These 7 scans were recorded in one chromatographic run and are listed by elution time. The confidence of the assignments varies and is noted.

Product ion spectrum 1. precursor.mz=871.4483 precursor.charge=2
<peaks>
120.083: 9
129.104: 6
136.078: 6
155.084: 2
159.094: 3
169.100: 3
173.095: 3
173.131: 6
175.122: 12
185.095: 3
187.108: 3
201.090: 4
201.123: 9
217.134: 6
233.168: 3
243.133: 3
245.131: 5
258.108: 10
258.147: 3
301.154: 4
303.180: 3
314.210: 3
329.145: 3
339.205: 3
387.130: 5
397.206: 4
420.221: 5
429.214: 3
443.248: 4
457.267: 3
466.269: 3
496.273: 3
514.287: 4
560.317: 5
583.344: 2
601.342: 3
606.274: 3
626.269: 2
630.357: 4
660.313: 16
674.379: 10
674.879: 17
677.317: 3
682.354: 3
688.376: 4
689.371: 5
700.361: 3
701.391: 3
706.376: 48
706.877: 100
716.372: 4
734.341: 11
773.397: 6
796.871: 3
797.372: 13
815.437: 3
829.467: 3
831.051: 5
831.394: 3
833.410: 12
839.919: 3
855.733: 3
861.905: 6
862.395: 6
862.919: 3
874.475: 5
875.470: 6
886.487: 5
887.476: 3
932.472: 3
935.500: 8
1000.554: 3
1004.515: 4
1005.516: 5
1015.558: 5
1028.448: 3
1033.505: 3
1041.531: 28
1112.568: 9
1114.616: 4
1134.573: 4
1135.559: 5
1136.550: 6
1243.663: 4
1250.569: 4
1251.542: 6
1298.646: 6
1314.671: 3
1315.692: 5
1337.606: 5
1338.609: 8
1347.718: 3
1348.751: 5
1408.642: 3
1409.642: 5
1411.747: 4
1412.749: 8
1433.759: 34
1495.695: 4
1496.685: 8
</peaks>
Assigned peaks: [(175.122, "y1 +R"), (420.221, "y4 +GST"), (630.357, "y6 +PL"), (701.391, "y7 +A"), (1041.531, "y10 +PDQ"), (1112.568, "y11 +A"), (1298.646, "y12 +W"), (201.123, "b2 +TV"), (314.210, "b3 +L"), (443.248, "b4 +E"), (700.361, "b6 +WA"), (682.354, "b6-H2O"), (173.131, "a2"), (159.094, "W immonium")]
Sequence: TVLEWAPDQAPLGSTR selected as M+1
ID confidence: 90%
Chemical formula: C77H121N21O25 | Calculated mass: 1739.8842 Da | Observed mass: 1740.882 Da (M+1 peak)

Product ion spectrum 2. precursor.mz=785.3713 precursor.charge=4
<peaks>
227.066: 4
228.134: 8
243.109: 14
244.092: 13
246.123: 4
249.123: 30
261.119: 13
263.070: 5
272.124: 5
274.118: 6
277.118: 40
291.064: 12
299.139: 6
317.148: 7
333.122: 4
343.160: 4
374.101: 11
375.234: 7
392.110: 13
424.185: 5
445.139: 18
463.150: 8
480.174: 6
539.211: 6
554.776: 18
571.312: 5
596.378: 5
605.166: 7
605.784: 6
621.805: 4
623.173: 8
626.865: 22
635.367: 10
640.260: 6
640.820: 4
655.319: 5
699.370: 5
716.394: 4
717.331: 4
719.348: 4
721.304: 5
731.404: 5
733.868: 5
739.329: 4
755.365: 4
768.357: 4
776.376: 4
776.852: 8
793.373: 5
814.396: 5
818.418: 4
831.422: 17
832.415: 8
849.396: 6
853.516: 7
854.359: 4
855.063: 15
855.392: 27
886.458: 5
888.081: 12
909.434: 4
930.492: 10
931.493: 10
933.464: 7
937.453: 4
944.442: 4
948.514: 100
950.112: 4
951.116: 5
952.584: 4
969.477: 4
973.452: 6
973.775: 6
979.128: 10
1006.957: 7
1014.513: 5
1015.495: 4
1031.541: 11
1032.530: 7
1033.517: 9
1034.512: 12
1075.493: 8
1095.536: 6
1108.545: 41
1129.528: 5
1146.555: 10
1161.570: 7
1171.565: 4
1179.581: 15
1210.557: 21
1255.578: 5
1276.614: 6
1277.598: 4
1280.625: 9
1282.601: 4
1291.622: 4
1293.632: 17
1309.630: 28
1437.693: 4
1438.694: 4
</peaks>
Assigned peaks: [(731.404, "y6"), (933.464, "y8 +SD"), (1034.512, "y9 +T"), (1171.565, "y10 +H"), (621.805, "y11 2+ +A"), (1006.957, "y18 2+"), (1075.493, "y19 2+ +H"), (717.331, "y19 3+"), (855.063, "y22 3+ +WNL"), (888.081, "y23 3+ +V"), (950.112, "y24 3+ +W"), (979.128, "y25 3+ +S"), (272.124, "b3-H2O"), (1179.581, "b10-NH3"), (855.392, "y22 3+ M+1")]
Sequence: TTSWVWNLHANAHDFDAHTSDLQEVSR selected as M+1
ID confidence: 85%
Other contenders: none of these (confidence 15%)
Chemical formula: C137H197N41O45 | Calculated mass: 3136.4387 Da | Observed mass: 3137.456 Da (M+1 peak)

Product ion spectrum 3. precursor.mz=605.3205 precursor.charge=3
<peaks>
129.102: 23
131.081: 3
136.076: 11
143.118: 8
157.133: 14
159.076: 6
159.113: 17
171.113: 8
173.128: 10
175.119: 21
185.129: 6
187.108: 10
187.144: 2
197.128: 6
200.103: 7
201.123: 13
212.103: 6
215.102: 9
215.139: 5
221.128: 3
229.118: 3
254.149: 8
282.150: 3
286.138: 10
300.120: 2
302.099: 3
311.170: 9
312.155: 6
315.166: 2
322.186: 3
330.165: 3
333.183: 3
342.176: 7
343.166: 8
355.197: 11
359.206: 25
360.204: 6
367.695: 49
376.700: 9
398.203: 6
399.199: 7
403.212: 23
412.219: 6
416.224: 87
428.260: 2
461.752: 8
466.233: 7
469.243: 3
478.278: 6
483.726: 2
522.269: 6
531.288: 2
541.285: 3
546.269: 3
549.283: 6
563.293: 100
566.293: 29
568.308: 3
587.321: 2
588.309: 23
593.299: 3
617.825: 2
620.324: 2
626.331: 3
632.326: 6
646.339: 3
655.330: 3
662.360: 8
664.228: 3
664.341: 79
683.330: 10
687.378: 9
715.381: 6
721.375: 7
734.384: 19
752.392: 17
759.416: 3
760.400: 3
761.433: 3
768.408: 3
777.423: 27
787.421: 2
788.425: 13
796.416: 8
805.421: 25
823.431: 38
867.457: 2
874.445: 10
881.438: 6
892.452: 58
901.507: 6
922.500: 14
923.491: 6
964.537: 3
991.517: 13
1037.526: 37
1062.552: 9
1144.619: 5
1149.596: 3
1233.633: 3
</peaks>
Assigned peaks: [(175.119, "y1 +R"), (359.206, "y3 +PS"), (416.224, "y4 +G"), (563.293, "y5 +F"), (282.150, "y5 2+"), (664.341, "y6 +T"), (777.423, "y7 +L"), (892.452, "y8 +D"), (991.517, "y9 +V"), (1062.552, "y10 +A"), (1149.596, "y11 +S"), (254.149, "b2 +[Carbamidomethyl]-VP"), (355.197, "b3 +T"), (566.293, "b5 +PN"), (752.392, "b7 +VS"), (823.431, "b8 +A"), (922.500, "b9 +V"), (1037.526, "b10 +D"), (342.176, "y3-NH3"), (399.199, "y4-NH3"), (200.103, "y4-NH3 2+"), (546.269, "y5-NH3"), (759.416, "y7-H2O"), (760.400, "y7-NH3"), (874.445, "y8-H2O"), (721.375, "y14-H2O 2+"), (734.384, "b7-H2O"), (805.421, "b8-H2O"), (129.102, "a1"), (131.081, "internal SA-CO"), (143.118, "internal AV-CO"), (159.076, "internal SA"), (159.113, "internal VS-CO"), (171.113, "internal AV"), (187.108, "internal VS"), (187.144, "internal LT-CO"), (197.128, "internal LT-H2O"), (201.123, "internal DL-CO"), (212.103, "internal PN"), (215.102, "internal VD"), (215.139, "internal LT"), (229.118, "internal DL"), (286.138, "internal AVD"), (311.170, "internal PNV"), (312.155, "internal DLT-H2O"), (330.165, "internal DLT"), (398.203, "internal PNVS"), (412.219, "internal TPNV"), (469.243, "internal PNVSA"), (568.308, "internal PNVSAV")]
Sequence: [Carbamidomethyl]-VPTPNVSAVDLTFGPSR
ID confidence: 70%
Other contenders: none of these (confidence 30%)
Observed mass: 1812.940 Da

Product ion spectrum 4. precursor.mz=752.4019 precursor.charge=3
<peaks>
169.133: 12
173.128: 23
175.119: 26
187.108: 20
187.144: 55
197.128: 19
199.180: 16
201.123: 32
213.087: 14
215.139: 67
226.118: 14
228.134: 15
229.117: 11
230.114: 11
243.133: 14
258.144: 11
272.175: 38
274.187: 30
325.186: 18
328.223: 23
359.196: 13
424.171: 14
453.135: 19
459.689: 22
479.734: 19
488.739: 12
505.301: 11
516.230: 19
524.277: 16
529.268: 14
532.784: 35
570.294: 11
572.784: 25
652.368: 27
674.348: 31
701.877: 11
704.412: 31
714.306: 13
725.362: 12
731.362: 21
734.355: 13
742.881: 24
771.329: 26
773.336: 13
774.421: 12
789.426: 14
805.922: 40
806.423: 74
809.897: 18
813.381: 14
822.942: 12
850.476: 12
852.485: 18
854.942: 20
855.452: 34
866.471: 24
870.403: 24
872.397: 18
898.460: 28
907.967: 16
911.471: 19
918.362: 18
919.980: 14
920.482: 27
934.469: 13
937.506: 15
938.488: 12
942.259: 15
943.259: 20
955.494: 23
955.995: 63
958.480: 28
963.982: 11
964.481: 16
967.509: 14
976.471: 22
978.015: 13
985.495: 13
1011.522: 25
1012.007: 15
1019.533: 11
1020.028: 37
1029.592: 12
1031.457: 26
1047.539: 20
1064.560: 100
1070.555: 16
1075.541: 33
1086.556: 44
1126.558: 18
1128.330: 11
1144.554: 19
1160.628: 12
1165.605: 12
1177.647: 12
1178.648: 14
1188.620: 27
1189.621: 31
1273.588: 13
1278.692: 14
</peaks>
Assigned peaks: [(175.119, "y1 +R"), (274.187, "y2 +V"), (359.196, "y6 2+"), (911.471, "y8 +HG"), (806.423, "y16 2+"), (854.942, "y17 2+ +P"), (898.460, "y18 2+ +S"), (963.982, "y19 2+ +M"), (215.139, "b2 +TL"), (328.223, "b3 +L"), (1064.560, "y10-NH3"), (774.421, "y16-CH4SO 2+"), (822.942, "y17-CH4SO 2+"), (1011.522, "y20-H2O 2+"), (1012.007, "y20-NH3 2+"), (197.128, "b2-H2O"), (187.144, "a2"), (964.481, "y19 2+ M+1")]
Sequence: TLLMSPAM[Oxidation]VAAAAVHGQVTDVR selected as M+1
ID confidence: 80%
Other contenders: none of these (confidence 20%)
Observed mass: 2254.184 Da (M+1 peak)

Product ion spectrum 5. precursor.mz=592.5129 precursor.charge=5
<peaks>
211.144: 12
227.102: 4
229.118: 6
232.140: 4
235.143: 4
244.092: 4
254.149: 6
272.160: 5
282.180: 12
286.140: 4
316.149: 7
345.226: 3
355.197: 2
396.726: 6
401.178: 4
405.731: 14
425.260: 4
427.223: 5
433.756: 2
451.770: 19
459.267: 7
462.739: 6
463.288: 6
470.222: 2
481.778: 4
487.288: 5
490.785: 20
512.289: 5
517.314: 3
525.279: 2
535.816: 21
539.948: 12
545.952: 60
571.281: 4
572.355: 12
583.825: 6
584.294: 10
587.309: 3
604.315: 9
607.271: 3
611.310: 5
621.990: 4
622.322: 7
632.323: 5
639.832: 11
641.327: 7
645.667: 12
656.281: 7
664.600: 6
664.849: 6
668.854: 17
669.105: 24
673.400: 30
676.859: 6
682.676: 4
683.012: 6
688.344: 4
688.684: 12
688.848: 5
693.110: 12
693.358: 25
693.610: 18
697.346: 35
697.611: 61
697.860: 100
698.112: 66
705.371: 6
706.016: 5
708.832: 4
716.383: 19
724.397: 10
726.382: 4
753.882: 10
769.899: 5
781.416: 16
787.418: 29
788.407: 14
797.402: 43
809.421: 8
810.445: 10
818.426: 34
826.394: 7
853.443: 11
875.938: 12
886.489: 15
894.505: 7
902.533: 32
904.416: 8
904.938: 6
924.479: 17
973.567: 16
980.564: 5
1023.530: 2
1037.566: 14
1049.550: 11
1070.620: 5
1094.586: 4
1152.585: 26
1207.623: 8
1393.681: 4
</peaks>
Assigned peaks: [(232.140, "y2 +GR"), (345.226, "y3 +L"), (459.267, "y4 +N"), (572.355, "y5 +L"), (673.400, "y6 +T"), (810.445, "y7 +H"), (405.731, "y7 2+"), (980.564, "y9 +GL"), (490.785, "y9 2+"), (583.825, "y11 2+ +AD"), (641.327, "y12 2+ +D"), (705.371, "y13 2+ +K"), (769.899, "y14 2+ +E"), (818.426, "y15 2+ +P"), (545.952, "y15 3+"), (875.938, "y16 2+ +D"), (584.294, "y16 3+"), (621.990, "y17 3+ +I"), (645.667, "y18 3+ +A"), (688.684, "y19 3+ +E"), (726.382, "y20 3+ +L"), (286.140, "b3 +GLD"), (571.281, "b5 +ER"), (781.416, "b7 +PL"), (894.505, "b8 +L"), (1094.586, "b10 +EA"), (396.726, "y7-H2O 2+"), (481.778, "y9-H2O 2+"), (632.323, "y12-H2O 2+"), (809.421, "y15-H2O 2+"), (244.092, "internal ADG"), (355.197, "internal PEK"), (401.178, "internal DER"), (470.222, "internal DPEK"), (622.322, "y17 3+ M+1")]
Sequence: GLDERPLLEAIDPEKDADGLHTLNLGR selected as M+1
ID confidence: 99%
Chemical formula: C127H209N37O44 | Calculated mass: 2956.5254 Da | Observed mass: 2957.528 Da (M+1 peak)

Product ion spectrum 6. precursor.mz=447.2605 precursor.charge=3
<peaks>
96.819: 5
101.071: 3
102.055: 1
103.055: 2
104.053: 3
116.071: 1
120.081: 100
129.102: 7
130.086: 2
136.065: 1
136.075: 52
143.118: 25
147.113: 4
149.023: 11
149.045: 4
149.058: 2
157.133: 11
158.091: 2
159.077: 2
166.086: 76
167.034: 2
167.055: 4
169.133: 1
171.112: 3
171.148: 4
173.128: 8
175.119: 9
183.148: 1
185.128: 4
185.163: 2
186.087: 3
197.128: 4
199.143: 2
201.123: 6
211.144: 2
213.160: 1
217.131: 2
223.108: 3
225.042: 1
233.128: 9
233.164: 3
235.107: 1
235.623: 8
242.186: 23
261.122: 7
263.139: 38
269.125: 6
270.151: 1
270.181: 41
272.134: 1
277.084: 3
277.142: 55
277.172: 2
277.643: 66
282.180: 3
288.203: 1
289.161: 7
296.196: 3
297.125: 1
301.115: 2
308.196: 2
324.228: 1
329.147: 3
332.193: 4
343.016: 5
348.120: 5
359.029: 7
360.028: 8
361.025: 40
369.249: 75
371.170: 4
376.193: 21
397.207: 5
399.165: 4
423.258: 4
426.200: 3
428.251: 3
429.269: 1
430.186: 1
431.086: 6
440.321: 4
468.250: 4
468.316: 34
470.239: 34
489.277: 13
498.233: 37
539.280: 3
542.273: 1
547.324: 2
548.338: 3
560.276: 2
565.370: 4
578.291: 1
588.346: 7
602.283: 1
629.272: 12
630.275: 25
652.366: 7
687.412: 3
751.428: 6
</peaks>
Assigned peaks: [(175.119, "y1 +R"), (289.161, "y3 +GG"), (376.193, "y4 +S"), (489.277, "y5 +L"), (588.346, "y6 +V"), (687.412, "y7 +V"), (282.180, "b3 +APL"), (468.250, "b5 +AD"), (539.280, "b6 +A"), (652.366, "b7 +I"), (751.428, "b8 +V"), (158.091, "y1-NH3"), (272.134, "y3-NH3")]
Sequence: APLADAIVVLSGGR selected as M+1
ID confidence: 85%
Other contenders: none of these (confidence 15%)
Chemical formula: C59H103N17O18 | Calculated mass: 1337.7667 Da | Observed mass: 1338.760 Da (M+1 peak)

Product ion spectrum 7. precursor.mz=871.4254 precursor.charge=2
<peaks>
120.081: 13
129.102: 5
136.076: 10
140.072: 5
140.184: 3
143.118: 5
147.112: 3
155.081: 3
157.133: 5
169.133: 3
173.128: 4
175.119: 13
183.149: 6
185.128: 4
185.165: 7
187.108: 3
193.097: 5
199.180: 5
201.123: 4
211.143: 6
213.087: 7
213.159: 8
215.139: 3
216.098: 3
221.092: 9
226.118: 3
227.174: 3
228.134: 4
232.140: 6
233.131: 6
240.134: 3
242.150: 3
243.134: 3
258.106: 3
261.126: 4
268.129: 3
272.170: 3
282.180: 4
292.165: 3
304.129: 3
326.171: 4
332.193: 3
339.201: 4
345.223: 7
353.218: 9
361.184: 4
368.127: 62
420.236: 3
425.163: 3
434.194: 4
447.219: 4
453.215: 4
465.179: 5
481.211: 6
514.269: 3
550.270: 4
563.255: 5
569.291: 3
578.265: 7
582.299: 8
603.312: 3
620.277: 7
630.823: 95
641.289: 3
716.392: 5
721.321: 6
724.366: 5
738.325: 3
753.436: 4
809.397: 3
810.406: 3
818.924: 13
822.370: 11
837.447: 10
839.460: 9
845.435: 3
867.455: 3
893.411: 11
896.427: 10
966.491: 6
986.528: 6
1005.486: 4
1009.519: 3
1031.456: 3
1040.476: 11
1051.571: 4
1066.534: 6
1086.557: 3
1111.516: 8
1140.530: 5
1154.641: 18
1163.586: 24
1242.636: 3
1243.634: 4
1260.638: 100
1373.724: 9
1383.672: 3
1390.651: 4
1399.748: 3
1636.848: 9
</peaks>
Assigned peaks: [(175.119, "y1 +R"), (361.184, "y3 +GE"), (563.255, "y5 +AM"), (809.397, "y7 +FV"), (896.427, "y8 +S"), (1009.519, "y9 +L"), (1066.534, "y10 +G"), (1163.586, "y11 +P"), (582.299, "y11 2+"), (1260.638, "y12 +P"), (630.823, "y12 2+"), (1373.724, "y13 +L"), (221.092, "b2 +GY"), (368.127, "b3 +M[Oxidation]"), (481.211, "b4 +L"), (578.265, "b5 +P"), (1242.636, "y12-H2O"), (304.129, "b3-CH4SO"), (514.269, "b5-CH4SO"), (193.097, "a2"), (453.215, "a4"), (550.270, "a5"), (155.081, "internal PG"), (173.128, "internal LS-CO"), (183.149, "internal LP-CO"), (201.123, "internal LS"), (211.143, "internal LP"), (233.131, "internal M[Oxidation]L-CO"), (261.126, "internal M[Oxidation]L"), (120.081, "F immonium"), (136.076, "Y immonium"), (810.406, "y7 M+1"), (1243.634, "y12-H2O M+1")]
Sequence: GYM[Oxidation]LPPGLSFVAMGER selected as M+1
ID confidence: 99%
Chemical formula: C78H121N19O22S2 | Calculated mass: 1739.8375 Da | Observed mass: 1740.836 Da (M+1 peak)

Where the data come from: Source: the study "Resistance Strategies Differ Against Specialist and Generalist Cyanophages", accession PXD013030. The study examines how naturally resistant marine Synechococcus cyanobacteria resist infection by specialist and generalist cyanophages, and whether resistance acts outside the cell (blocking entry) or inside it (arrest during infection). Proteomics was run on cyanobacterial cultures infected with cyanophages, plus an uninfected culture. Recorded for this sample: organism: Synechococcus; treatment: uninfected. Peptides were produced with trypsin as the protease. The instrument was Q Exactive, and the fragmentation method was HCD.